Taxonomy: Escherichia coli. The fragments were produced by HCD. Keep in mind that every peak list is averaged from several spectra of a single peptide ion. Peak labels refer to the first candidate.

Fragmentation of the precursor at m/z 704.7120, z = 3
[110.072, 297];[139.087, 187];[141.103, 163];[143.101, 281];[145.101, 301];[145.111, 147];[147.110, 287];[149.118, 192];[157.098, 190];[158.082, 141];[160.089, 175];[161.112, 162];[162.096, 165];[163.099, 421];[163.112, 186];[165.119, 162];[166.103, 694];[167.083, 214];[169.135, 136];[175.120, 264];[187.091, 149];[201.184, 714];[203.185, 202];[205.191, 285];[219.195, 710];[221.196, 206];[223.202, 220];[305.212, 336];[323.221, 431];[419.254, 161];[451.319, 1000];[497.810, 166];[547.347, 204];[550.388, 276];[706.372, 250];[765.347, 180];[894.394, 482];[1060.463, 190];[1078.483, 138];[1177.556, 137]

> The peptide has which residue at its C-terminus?
Lysine [K].

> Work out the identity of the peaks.
451.319 -> y1 +K[iTRAQ8plex] | 550.388 -> y2 +V | 419.254 -> b1 +[iTRAQ8plex]-N | 765.347 -> b4 +C[Carbamidomethyl]GE | 894.394 -> b5 +E | 1078.483 -> b7 +PS | 1177.556 -> b8 +V | 1060.463 -> b7-H2O | 305.212 -> intact tag

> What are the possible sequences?
[iTRAQ8plex]-NC[Carbamidomethyl]GEEPSVVANTVK[iTRAQ8plex], probability 0.99